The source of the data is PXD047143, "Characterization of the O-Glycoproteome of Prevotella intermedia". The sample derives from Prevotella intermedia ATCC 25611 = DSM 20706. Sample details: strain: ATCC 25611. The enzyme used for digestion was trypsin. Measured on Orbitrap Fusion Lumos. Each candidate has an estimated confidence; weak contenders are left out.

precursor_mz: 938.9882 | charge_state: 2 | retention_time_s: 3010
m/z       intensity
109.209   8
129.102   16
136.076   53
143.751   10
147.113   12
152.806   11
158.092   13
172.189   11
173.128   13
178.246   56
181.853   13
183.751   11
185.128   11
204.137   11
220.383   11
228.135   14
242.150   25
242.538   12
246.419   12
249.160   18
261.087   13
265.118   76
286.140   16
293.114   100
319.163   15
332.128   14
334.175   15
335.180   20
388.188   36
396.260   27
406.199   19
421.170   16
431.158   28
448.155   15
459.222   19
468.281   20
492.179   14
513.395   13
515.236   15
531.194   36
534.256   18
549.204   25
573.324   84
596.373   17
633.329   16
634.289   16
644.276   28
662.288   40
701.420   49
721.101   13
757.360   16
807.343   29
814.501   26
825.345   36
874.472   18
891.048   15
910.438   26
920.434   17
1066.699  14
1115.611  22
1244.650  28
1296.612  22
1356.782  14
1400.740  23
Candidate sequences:
* EYLAGVEWDIKPGITVS | 99%
PTMs: none
Theoretical neutral mass: 1875.9618 Da
Explained intensity: 48%
Bonds covered: 10 of 16
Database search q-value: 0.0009
Fragment ions: [(293.114, "b2"), (573.324, "y6"), (265.118, "a2"), (136.076, "imm(Y)"), (701.420, "y7"), (388.188, "b3-H2O"), (431.158, "internal EWD"), (1244.650, "y11"), (396.260, "internal IKPG"), (814.501, "y8"), (242.150, "internal LAG"), (1400.740, "y13"), (1115.611, "y10"), (468.281, "internal PGITV"), (406.199, "b3"), (459.222, "b4-H2O"), (534.256, "b5"), (874.472, "y16++"), (286.140, "internal GVE"), (633.329, "b6"), (228.135, "internal AGV")]